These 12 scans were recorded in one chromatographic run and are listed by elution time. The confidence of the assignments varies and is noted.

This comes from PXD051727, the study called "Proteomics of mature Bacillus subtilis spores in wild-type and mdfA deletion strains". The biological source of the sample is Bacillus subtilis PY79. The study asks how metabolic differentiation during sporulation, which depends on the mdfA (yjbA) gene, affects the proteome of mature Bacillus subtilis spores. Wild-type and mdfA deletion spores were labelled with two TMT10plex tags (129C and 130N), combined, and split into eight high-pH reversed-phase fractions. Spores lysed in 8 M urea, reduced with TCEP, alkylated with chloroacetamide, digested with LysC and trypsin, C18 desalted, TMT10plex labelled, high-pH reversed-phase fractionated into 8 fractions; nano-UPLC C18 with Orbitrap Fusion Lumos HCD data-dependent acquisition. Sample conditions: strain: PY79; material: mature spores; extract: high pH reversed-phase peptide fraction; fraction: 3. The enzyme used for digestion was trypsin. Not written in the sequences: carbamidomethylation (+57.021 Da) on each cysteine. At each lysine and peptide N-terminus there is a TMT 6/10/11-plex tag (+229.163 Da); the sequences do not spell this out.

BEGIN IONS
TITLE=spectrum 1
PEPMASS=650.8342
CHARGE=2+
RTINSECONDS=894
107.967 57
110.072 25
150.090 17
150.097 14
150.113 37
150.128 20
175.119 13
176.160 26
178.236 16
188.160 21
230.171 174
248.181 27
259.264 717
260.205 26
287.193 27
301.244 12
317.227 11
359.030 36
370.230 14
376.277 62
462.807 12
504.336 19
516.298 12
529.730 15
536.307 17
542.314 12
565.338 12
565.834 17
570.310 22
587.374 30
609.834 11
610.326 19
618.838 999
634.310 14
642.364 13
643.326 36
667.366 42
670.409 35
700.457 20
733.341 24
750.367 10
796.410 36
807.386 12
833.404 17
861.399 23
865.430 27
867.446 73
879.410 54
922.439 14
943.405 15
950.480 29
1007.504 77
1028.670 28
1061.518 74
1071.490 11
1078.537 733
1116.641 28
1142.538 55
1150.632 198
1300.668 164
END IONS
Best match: GM[+15.9949]AEM[+31.9898]QK
Posterior probability: 0.40
Peaks accounted for: cleaved tag at 230.171, b1 at 287.193, b2-CH4SO at 370.230, y1 at 376.277, y2 at 504.336, b4-CH4SO at 570.310, prec-CH4SO^2+ at 618.838, b4 at 634.310, y3 at 667.366, b5-CH4SO at 733.341, y4 at 796.410, b6-CH4SO at 861.399, y5 at 867.446, y6-CH4SO at 950.480, prec at 1300.668

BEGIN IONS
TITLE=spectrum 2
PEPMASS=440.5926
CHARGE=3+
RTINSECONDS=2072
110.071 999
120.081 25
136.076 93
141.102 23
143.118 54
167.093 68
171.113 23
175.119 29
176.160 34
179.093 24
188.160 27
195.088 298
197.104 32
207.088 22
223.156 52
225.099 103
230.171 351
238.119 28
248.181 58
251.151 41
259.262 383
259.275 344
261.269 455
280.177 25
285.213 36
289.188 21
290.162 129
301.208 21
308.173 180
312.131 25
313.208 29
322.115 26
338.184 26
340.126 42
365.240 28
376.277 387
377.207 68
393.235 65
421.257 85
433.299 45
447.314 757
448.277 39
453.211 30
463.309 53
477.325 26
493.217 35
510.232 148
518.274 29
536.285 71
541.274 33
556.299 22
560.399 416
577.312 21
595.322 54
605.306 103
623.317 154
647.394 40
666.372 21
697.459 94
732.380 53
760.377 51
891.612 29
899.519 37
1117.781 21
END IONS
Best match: AFM[+15.9949]FAGAK via the M+3 peak
Posterior probability: 0.95
Modified residues: oxidation on M3
Peaks accounted for: immonium F at 120.081, cleaved tag at 230.171, b1 at 301.208, y1 at 376.277, y2 at 447.314, b2 at 448.277

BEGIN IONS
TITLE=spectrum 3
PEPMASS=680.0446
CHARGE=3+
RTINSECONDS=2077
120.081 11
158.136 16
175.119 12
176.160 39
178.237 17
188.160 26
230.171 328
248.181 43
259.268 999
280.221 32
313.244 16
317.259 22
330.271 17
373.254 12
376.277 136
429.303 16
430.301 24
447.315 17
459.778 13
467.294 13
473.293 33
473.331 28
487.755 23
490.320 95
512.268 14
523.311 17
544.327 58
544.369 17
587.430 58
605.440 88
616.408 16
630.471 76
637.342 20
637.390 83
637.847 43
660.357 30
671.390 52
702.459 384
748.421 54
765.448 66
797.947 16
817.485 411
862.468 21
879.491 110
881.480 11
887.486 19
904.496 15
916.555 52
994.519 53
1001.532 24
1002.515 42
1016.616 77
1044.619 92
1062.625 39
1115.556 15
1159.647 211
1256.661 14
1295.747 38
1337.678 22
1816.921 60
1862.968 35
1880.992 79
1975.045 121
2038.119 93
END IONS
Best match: KN[+0.9840]DVQN[+0.9840]NQFNK
Posterior probability: 0.99
Modified residues: deamidation on N2 and deamidation on N6
Peaks accounted for: immonium F at 120.081, cleaved tag at 230.171, y1 at 376.277, y2-NH3 at 473.293, y2 at 490.320, b1 at 587.430, b7^2+ at 637.342, y3 at 637.390, b2 at 702.459, y4-NH3 at 748.421, y4 at 765.448, b3 at 817.485, y5-NH3 at 862.468, y5 at 879.491, b4 at 916.555, y6 at 994.519, a5 at 1016.616, b5 at 1044.619, b6 at 1159.647, b7-NH3 at 1256.661, prec at 2038.119

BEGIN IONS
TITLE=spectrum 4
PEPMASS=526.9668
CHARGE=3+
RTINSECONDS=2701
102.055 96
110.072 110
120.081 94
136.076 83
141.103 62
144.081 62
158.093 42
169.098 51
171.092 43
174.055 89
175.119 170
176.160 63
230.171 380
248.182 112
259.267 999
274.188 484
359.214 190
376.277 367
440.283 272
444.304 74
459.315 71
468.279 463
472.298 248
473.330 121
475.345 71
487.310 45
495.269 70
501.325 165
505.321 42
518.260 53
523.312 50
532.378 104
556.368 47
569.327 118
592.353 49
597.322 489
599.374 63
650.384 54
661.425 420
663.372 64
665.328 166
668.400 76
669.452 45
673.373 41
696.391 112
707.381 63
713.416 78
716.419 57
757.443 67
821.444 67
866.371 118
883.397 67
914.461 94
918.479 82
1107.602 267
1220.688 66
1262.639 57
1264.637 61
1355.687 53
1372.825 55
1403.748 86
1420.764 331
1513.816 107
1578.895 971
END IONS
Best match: EIPFSN[+0.9840]EKR
Posterior probability: 0.99
Modified residues: deamidation on N6
Peaks accounted for: immonium E at 102.055, immonium F at 120.081, y1-NH3 at 158.093, y1 at 175.119, cleaved tag at 230.171, b1 at 359.214, a2 at 444.304, b2 at 472.298, y2 at 532.378, y3 at 661.425, b4 at 716.419, b6 at 918.479, y7 at 1107.602, y8 at 1220.688, prec at 1578.895

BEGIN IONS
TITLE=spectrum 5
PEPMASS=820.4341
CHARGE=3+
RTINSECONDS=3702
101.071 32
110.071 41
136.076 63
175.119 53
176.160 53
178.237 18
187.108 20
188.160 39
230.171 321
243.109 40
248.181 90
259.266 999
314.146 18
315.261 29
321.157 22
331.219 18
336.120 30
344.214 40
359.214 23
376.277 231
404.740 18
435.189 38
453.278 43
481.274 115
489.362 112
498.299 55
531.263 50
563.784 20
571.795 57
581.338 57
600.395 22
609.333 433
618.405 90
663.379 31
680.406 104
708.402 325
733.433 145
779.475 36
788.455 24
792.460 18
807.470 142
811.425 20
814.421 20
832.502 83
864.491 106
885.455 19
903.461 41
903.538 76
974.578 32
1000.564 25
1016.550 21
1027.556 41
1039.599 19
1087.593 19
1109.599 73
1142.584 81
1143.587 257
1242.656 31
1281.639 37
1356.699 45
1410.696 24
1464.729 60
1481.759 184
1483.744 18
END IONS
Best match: NHQVVGYDVN[+0.9840]QAAVDELK via the M+1 peak
Posterior probability: 0.60
Not ruled out: NHQVVGYDVN[+0.9840]Q[+0.9840]AAVDELK [0.20]
Peaks accounted for for the leading candidate: immonium Q at 101.071, immonium H at 110.071, immonium Y at 136.076, cleaved tag at 230.171, internal GYD at 336.120, b1 at 344.214, y1 at 376.277, internal VGYD at 435.189, a2 at 453.278, b2 at 481.274, y2 at 489.362, b8^2+ at 571.795, a3 at 581.338, y3-H2O at 600.395, b3 at 609.333, y3 at 618.405, a4 at 680.406, b4 at 708.402, y4 at 733.433, a5 at 779.475, b5 at 807.470, y5 at 832.502, b6 at 864.491, y6 at 903.538, y7 at 974.578, b7 at 1027.556, b8 at 1142.584, b8 isotope at 1143.587

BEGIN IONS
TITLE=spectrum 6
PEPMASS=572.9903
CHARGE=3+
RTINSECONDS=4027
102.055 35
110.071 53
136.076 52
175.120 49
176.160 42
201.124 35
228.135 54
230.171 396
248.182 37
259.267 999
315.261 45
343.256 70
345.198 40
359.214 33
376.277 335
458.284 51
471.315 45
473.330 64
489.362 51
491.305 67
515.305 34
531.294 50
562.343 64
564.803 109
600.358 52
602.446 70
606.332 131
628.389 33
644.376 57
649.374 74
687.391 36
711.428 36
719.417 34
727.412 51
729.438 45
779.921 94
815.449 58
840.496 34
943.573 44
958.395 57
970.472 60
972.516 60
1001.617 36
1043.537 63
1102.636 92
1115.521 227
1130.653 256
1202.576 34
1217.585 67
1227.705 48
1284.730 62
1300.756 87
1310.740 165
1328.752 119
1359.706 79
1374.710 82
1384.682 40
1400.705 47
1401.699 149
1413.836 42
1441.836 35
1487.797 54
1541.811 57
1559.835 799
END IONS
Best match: IGYAAGSEDIIK, carrying a sodium ion in place of a proton (+21.982 Da) at an undetermined site
Posterior probability: 0.35
Peaks accounted for: immonium E at 102.055, immonium Y at 136.076, cleaved tag at 230.171, a1 at 315.261, b1 at 343.256, y1 at 376.277, y2 at 489.362, y3 at 602.446, b9 at 1115.521, y11 at 1374.710

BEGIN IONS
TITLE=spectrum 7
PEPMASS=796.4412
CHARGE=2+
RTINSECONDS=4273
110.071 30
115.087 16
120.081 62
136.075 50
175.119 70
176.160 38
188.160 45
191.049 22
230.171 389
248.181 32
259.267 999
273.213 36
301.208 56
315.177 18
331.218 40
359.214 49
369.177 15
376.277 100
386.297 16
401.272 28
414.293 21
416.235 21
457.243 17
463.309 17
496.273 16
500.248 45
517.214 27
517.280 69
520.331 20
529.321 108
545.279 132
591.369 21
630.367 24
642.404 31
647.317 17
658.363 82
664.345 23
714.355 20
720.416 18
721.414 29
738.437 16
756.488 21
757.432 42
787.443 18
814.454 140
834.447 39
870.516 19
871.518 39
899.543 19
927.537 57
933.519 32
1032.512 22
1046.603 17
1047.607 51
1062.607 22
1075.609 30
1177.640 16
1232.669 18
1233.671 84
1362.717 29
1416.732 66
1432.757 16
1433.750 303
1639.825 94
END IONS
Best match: EGEIVGIFPSGTR via the M+1 peak
Posterior probability: 0.99
Modified residues: only the fixed ones
Peaks accounted for: immonium F at 120.081, y1 at 175.119, cleaved tag at 230.171, y3-H2O at 315.177, a1 at 331.218, b1 at 359.214, b2 at 416.235, y5-NH3 at 500.248, y5 at 517.280, b3 at 545.279, a4 at 630.367, y6-NH3 at 647.317, b4 at 658.363, y6 at 664.345, b5 at 757.432, b6 at 814.454, y8 at 834.447, a7 at 899.543, b7 at 927.537, y9 at 933.519, y10 at 1046.603, y10 isotope at 1047.607, y12 at 1232.669, y12 isotope at 1233.671

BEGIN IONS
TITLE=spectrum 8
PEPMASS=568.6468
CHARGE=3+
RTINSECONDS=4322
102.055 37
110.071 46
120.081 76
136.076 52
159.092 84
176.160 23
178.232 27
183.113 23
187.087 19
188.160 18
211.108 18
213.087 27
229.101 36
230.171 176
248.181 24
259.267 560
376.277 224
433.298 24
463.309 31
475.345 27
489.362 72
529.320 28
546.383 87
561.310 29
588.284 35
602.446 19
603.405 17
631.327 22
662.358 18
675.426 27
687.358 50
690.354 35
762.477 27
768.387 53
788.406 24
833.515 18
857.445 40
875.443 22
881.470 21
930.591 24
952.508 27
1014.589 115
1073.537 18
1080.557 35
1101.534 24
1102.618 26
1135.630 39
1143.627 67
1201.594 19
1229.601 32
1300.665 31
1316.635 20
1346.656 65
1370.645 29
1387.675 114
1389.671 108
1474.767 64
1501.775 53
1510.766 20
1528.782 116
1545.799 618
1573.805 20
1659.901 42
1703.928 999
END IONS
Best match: TTEEFLEQVK with a sodium ion in place of a proton (+21.982 Da) (unlocalised)
Posterior probability: 0.40
Peaks accounted for: immonium E at 102.055, immonium F at 120.081, cleaved tag at 230.171, y1 at 376.277, y2 at 475.345, b3 at 561.310, y3 at 603.405, a4 at 662.358, y9^2+ at 687.358, b4 at 690.354, y6 at 1014.589, a7 at 1073.537, b7 at 1101.534, y7 at 1143.627, a8 at 1201.594, b8 at 1229.601, prec at 1703.928

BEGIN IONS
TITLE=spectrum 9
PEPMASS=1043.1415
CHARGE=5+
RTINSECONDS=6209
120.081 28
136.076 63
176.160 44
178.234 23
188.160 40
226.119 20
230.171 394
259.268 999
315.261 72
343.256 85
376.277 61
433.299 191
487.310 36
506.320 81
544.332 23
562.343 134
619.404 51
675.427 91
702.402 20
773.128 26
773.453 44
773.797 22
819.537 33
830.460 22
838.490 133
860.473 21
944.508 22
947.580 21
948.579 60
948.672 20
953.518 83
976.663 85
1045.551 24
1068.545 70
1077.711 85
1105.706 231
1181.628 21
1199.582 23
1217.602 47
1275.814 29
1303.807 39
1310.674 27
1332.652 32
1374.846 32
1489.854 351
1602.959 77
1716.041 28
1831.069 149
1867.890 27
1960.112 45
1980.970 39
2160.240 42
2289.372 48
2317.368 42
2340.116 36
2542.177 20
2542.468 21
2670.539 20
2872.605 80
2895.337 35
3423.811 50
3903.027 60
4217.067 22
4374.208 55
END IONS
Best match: LYLKEPTADLLDEKPQQSDETELGISYDEIDDYLEGK with a sodium ion in place of a proton (+21.982 Da); the site is not settled
Posterior probability: 0.90
Peaks accounted for: immonium Y at 136.076, internal PQ at 226.119, cleaved tag at 230.171, a1 at 315.261, b1 at 343.256, y1 at 376.277, y2 at 433.299, internal KE at 487.310, b2 at 506.320, y3-H2O at 544.332, y3 at 562.343, b3 at 619.404, y4 at 675.427, b14^3+ at 773.128, y5 at 838.490, a4 at 948.672, y6 at 953.518, b4 at 976.663, y7 at 1068.545, a5 at 1077.711, b5 at 1105.706, y8 at 1181.628, a7 at 1275.814, b7 at 1303.807, y9 at 1332.652, b8 at 1374.846, b10 at 1602.959, b11 at 1716.041, b12 at 1831.069, y14 at 1867.890, b13 at 1960.112, y15 at 1980.970, a14 at 2289.372, b14 at 2317.368, y18 at 2340.116, y20 at 2542.177, b16 at 2542.468, b17 at 2670.539, b19 at 2872.605, y23 at 2895.337, b32 at 4374.208

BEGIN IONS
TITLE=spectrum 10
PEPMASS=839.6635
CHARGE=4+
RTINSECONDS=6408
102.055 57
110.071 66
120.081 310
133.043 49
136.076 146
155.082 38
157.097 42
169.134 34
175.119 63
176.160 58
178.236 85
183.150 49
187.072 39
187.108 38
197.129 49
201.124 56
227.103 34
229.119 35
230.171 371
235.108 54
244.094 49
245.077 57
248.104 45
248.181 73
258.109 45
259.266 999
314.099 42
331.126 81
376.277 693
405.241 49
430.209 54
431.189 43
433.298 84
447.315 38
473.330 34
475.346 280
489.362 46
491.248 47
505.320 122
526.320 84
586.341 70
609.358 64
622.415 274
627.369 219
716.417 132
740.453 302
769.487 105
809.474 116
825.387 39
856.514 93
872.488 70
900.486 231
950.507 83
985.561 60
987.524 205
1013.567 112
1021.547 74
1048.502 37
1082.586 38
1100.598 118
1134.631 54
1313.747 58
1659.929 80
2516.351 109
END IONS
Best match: AGPATICISQDVEGEAYDFDESFFVK via the M+2 peak
Posterior probability: 0.85
Modified residues: only the fixed ones
Peaks accounted for: immonium E at 102.055, immonium F at 120.081, immonium C(cam) at 133.043, immonium Y at 136.076, internal GP at 155.082, internal EG at 187.072, internal IS at 201.124, internal VE at 229.119, cleaved tag at 230.171, internal AY at 235.108, internal QD at 244.094, internal DE at 245.077, internal GEA at 258.109, internal SQD at 331.126, y1 at 376.277, y2 at 475.346, b4 at 526.320, b5-H2O at 609.358, y3 at 622.415, b5 at 627.369, b6 at 740.453, y4 at 769.487, y5 at 856.514, a7 at 872.488, b7 at 900.486, y6 at 985.561, b8 at 1013.567, b9-H2O at 1082.586, b9 at 1100.598

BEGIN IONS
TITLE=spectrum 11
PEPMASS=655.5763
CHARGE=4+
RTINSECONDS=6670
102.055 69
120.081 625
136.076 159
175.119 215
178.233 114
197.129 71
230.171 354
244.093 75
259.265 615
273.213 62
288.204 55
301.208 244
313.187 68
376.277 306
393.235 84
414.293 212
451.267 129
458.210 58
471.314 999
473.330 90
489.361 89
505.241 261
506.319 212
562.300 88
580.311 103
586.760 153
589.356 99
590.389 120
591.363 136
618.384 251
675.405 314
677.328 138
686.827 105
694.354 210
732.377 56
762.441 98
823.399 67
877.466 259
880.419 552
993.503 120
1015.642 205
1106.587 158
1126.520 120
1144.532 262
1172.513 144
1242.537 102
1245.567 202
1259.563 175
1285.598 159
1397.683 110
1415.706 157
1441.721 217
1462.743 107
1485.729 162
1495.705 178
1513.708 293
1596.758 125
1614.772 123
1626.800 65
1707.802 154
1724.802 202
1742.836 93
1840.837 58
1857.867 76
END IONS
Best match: ALGFGSDQEILDLIGENEYLR with a calcium ion in place of two protons (+37.947 Da) (unlocalised)
Posterior probability: 0.90
Peaks accounted for: immonium E at 102.055, immonium F at 120.081, immonium Y at 136.076, y1 at 175.119, cleaved tag at 230.171, internal DQ at 244.093, a1 at 273.213, y2 at 288.204, b1 at 301.208, b2 at 414.293, y3 at 451.267, b3 at 471.314, y4-H2O at 562.300, y4 at 580.311, a4 at 590.389, b4 at 618.384, b5 at 675.405, y5-NH3 at 677.328, y11^2+ at 686.827, y5 at 694.354, b6 at 762.441, y6 at 823.399, b7 at 877.466, y7 at 880.419, y8 at 993.503, y9 at 1106.587, y10-NH3 at 1242.537, y10 at 1259.563, y12 at 1485.729, b12-H2O at 1495.705, b12 at 1513.708, y13-H2O at 1596.758, y13 at 1614.772, b13 at 1626.800, y14 at 1742.836, y15-NH3 at 1840.837, y15 at 1857.867

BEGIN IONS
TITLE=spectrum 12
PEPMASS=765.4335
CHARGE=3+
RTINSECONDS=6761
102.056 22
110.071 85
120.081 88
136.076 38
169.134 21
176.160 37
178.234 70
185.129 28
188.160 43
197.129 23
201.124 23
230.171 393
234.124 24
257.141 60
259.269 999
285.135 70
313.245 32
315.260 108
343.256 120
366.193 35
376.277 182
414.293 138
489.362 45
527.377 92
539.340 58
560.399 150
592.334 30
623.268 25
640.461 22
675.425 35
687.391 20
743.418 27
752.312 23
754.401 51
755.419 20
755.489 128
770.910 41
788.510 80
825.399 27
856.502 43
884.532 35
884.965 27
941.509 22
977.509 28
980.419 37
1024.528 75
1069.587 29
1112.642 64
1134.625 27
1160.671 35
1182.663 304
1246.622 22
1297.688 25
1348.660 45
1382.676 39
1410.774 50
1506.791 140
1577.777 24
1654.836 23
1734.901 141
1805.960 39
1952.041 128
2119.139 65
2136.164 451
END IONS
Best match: IAILDEIDSGLDIDALK plus a sodium ion in place of a proton (+21.982 Da), site not determined
Posterior probability: 0.90
Peaks accounted for: immonium E at 102.056, cleaved tag at 230.171, a1 at 315.260, b1 at 343.256, y1 at 376.277, b2 at 414.293, y2 at 489.362, b3 at 527.377, y3 at 560.399, b4 at 640.461, y4 at 675.425, b5 at 755.489, y5 at 788.510, b6 at 884.532, b8 at 1134.625, y9 at 1160.671, y10 at 1297.688, y11 at 1410.774, b12 at 1506.791, y13 at 1654.836, b14 at 1734.901, y16 at 1952.041